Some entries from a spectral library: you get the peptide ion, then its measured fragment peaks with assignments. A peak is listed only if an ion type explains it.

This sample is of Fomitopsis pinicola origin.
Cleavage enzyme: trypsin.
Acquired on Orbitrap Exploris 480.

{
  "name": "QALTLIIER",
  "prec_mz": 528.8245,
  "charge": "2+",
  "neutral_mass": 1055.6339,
  "peak_mz": [172.1083,175.1193,200.1022,519.8232,643.4110,744.4662,857.5435],
  "I": [52,56,48,51,56,88,100],
  "ion": ["a2","y1","b2","parent-H2O++","y5","y6","y7"]
}
Match confidence: 99%